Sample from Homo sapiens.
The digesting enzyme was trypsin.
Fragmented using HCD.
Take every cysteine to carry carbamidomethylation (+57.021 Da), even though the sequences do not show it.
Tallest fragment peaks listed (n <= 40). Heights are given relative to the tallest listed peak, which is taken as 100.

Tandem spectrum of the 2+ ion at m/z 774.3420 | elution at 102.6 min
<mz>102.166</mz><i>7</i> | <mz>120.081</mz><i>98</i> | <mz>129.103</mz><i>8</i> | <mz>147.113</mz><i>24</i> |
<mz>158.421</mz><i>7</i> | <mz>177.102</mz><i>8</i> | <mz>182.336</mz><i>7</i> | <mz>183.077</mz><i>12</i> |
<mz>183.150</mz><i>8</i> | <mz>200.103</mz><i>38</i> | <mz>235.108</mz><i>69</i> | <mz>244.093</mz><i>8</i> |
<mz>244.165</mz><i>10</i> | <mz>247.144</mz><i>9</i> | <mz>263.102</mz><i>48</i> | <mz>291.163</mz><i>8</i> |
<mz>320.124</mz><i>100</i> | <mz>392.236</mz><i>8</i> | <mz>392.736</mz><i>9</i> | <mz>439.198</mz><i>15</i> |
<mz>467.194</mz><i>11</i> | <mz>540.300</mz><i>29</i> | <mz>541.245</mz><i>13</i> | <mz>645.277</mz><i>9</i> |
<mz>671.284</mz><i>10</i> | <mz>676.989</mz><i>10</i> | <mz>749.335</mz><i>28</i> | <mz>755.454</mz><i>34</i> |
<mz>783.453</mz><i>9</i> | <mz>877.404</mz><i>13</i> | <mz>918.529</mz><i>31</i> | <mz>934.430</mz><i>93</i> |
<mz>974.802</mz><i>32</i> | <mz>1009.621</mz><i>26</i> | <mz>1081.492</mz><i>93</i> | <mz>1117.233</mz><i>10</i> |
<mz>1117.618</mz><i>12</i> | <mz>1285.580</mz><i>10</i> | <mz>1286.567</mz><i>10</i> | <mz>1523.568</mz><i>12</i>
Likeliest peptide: DFGFFGQN[Deamidated]QNTGSK
Confidence: long shot
Competing matches: DFGFFGQNQ[Deamidated]NTGSK, long shot; DFGFFGQNQN[Deamidated]TGSK, long shot
Protein's organism: Homo sapiens
Precursor neutral mass: 1546.669 Da
Fragment matches, taking the likeliest candidate:
120.081: immonium F
129.103: y1-18
147.113: y1
235.108: a2
244.093: int(QN[Deamidated])
263.102: b2
291.163: y3
320.124: b3
439.198: y8(2+)
467.194: b4
541.245: y10(2+)
671.284: b6
749.335: y7
877.404: y8
934.430: y9
1081.492: y10
1285.580: y12